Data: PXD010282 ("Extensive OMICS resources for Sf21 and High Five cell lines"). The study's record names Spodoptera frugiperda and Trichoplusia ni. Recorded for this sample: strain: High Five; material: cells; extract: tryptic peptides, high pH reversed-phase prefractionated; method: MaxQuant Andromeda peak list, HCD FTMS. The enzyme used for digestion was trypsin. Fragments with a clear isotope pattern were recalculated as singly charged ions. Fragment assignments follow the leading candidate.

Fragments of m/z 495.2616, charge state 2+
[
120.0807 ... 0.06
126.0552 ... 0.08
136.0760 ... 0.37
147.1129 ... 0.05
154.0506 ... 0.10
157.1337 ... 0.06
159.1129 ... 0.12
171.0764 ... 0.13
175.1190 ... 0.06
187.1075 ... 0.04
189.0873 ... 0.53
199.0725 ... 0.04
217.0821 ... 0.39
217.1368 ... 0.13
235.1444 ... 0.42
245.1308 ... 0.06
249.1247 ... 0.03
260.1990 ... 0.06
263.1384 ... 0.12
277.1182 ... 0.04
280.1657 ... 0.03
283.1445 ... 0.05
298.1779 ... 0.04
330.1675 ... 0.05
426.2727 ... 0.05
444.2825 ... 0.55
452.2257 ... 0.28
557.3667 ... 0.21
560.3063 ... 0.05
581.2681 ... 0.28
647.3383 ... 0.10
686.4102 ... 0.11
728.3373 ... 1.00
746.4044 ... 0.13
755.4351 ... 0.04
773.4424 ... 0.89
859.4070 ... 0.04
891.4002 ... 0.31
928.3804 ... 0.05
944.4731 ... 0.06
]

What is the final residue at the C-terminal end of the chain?
That is lysine (K).

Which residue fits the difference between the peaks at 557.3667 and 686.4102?
Taking the difference yields 129.0435, in agreement with glutamate (E), residue mass 129.0426.

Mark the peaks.
147.1129 y1, 189.0873 a2, 199.0725 b2-H2O, 217.0821 b2, 260.1990 y2, 280.1657 int(LPS-H2O), 298.1779 int(LPS), 330.1675 int(SEL), 426.2727 y4-H2O, 444.2825 y4, 557.3667 y5, 686.4102 y6, 755.4351 y7-H2O, 773.4424 y7

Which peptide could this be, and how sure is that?
SESELPSIK
Certainty: 0.99

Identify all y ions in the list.
y1, y2, y4, y5, y6 and y7.

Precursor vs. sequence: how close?
The calculated m/z is 495.2611, so the error is +1.0 ppm.

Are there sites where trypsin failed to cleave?
No site was missed.

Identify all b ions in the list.
b2.